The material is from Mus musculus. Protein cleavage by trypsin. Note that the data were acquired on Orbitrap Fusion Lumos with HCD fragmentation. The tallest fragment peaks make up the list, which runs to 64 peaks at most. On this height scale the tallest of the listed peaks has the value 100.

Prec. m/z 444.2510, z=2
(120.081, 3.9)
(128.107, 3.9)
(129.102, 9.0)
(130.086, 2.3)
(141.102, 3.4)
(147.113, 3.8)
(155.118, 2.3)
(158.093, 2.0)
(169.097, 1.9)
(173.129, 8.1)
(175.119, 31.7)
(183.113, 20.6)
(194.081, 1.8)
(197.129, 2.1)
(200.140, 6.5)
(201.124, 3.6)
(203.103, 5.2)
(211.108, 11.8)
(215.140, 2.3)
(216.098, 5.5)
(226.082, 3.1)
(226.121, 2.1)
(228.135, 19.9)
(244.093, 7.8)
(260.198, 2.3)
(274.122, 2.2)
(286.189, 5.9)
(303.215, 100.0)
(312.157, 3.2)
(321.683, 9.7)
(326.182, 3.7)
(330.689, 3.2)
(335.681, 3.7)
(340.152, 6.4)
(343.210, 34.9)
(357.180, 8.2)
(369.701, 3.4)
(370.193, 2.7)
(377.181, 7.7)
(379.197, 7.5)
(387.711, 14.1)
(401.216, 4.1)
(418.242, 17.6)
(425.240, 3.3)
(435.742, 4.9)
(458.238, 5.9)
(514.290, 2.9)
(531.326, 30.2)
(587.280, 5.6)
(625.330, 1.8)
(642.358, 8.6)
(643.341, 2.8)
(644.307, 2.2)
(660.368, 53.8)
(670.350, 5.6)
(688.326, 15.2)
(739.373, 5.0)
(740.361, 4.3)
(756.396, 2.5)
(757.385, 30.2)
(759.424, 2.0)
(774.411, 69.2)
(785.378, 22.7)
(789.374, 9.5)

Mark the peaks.
- y1, 175.119
- y2, 303.215
- y3, 418.242
- y4, 531.326
- y5, 660.368
- y5^2, 330.689
- y6, 774.411
- y6^2, 387.711
- b2, 228.135
- b3, 357.180
- y1-NH3, 158.093
- y2-NH3, 286.189
- y3-NH3, 401.216
- y5-H2O, 642.358
- y5-NH3, 643.341
- y5-H2O^2, 321.683
- y6-H2O, 756.396
- y6-NH3, 757.385
- y6-NH3^2, 379.197
- b2-NH3, 211.108
- b3-NH3, 340.152
- a2, 200.140
- prec-NH3^2, 435.742
- int NE-CO, 216.098
- int NE-H2O, 226.082
- int NE, 244.093

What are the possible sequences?
LNELDKR
P(correct): 99%
Lower-ranked matches: none found

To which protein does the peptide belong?
Retinol dehydrogenase 19 (Rdh19, G5E8H9), residues 251 to 257; it is shared, with other genes numbering 3.

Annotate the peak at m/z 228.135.
At m/z 228.135 the ion is b2, which denotes the first 2 residues (LN), charge 1+.

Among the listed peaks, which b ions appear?
b2 and b3.

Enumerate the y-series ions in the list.
y1, y2, y3, y4, y5 and y6.